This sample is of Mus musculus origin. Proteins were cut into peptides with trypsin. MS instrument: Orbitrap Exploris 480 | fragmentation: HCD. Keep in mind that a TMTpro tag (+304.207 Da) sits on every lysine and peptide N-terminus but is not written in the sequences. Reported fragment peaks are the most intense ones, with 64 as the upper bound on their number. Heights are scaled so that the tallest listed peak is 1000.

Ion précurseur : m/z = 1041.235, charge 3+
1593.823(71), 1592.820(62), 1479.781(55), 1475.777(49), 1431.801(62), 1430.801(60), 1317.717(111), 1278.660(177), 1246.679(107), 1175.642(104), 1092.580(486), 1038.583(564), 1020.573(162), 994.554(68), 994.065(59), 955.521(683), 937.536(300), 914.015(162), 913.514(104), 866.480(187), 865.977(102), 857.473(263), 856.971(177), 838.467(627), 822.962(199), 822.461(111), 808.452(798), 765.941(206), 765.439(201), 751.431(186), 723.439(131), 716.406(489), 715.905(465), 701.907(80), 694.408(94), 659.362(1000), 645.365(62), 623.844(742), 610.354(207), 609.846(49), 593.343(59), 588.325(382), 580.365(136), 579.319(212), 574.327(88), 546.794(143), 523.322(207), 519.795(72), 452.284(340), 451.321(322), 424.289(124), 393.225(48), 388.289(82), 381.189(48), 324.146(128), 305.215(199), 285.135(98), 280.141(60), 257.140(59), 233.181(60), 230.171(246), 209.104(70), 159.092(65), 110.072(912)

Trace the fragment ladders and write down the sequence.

In neutral form, the 3+ precursor at m/z 1041.235 has a mass of 3120.683 Da.

y ladder as read from the C-terminus, with water plus a proton (19.018) as the base:
y1 451.321: +432.303 = K(+304.21)
y2 580.365: +129.044 = E
y3 694.408: +114.043 = N
y4 751.431: +57.023 = G
y5 808.452: +57.021 = G
y6 955.521: +147.069 = F
y7 1092.580: +137.059 = H
y8 1278.660: +186.080 = W
y(n) 1592.820: +314.160 = a gap of unknown composition
From the last y ion to the whole peptide (MH+): 1528.87 = a gap of unknown composition

Start at 1.007 (a proton) and follow the b series from the N-terminus:
b1 452.284: +451.277 = F with the terminal +304.21
b2 523.322: +71.038 = A
b3 610.354: +87.032 = S
b4 723.439: +113.085 = L/I
b5 838.467: +115.028 = D
b6 937.536: +99.069 = V
b7 1038.583: +101.047 = T
b8 1175.642: +137.059 = H
b9 1246.679: +71.037 = A
b10 1317.717: +71.038 = A
b11 1430.801: +113.084 = L/I

Given the precursor mass, the b ion at 1430.801 and the y ion at 1592.820 break bonds that are 99.08 apart: V

These steps get as far as FASLDVTHAALV<314.160>WHFGGNEK, leaving the gaps open. Any L could be I.

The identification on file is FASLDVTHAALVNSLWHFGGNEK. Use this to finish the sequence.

NSL accounts for the 314.160 gap (calc. 314.159).
Its calculated mass is 3120.664 Da, and the precursor gives 3120.683.

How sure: secure, 99%
Peak labels: y1 at 451.321 | y2 at 580.365 | y3 at 694.408 | y4 at 751.431 | y5 at 808.452 | y6 at 955.521 | y7 at 1092.580 | y7++ at 546.794 | y8 at 1278.660 | y11 at 1592.820 | b1 at 452.284 | b2 at 523.322 | b3 at 610.354 | b4 at 723.439 | b5 at 838.467 | b6 at 937.536 | b7 at 1038.583 | b8 at 1175.642 | b8++ at 588.325 | b9 at 1246.679 | b9++ at 623.844 | b10 at 1317.717 | b10++ at 659.362 | b11 at 1430.801 | b11++ at 715.905 | b12++ at 765.439 | b13++ at 822.461 | b14++ at 865.977 | b7-H2O at 1020.573 | b8-H2O++ at 579.319 | b14-H2O++ at 856.971 | b15-H2O++ at 913.514 | a1 at 424.289 | HA internal at 209.104 | HF-CO internal at 257.140 | HAA internal at 280.141 | HF internal at 285.135 | WH internal at 324.146 | THAA internal at 381.189 | HAAL internal at 393.225 | Imm-H at 110.072 | Imm-W at 159.092 | whole tag at 305.215 | b11++ isotope at 716.406 | b12++ isotope at 765.941 | b13++ isotope at 822.962 | b14-H2O++ isotope at 857.473 | b14++ isotope at 866.480 | b15-H2O++ isotope at 914.015 | b11 isotope at 1431.801 | y11 isotope at 1593.823